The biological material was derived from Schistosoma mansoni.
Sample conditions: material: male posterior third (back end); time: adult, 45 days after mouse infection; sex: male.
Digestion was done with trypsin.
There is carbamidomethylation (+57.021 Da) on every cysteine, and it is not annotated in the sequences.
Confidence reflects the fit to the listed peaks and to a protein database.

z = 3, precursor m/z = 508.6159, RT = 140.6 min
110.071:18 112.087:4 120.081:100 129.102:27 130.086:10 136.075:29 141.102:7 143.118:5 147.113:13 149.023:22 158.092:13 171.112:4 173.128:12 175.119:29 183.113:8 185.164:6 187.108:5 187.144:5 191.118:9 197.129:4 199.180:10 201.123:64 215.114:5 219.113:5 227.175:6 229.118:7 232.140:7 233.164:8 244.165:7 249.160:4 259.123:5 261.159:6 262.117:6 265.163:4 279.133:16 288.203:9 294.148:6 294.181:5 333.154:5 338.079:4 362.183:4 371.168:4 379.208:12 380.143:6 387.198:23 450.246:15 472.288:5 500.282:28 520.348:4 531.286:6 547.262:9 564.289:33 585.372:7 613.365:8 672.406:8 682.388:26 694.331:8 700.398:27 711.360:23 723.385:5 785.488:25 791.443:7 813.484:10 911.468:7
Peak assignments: 112.087 is immonium R-17 | 120.081 is immonium F | 158.092 is y1-17 | 173.128 is internal IS-28 | 175.119 is y1 | 183.113 is internal IS-18 | 191.118 is internal AF-28 | 199.180 is internal II-28 | 201.123 is internal IS | 215.114 is y2-17 | 219.113 is internal AF | 227.175 is internal II | 232.140 is y2 | 233.164 is internal LF-28 | 261.159 is internal LF | 262.117 is internal FN | 333.154 is internal FNA | 362.183 is y3-17 | 379.208 is y3 | 387.198 is b3 | 450.246 is y4 | 472.288 is a4 | 500.282 is b4 | 547.262 is y5-17 | 564.289 is y5 | 585.372 is a5 | 613.365 is b5 | 672.406 is a6 | 682.388 is b6-18 | 694.331 is y6-17 | 700.398 is b6 | 711.360 is y6 | 785.488 is a7 | 813.484 is b7 | 911.468 is y8
Peptide: RTEIISLFNAFGR (confidence 99%)
Formula: C69H110N20O19 | Calculated mass: 1522.8256 Da | Share of listed intensity explained: 69% | Neutral mass: 1522.826 Da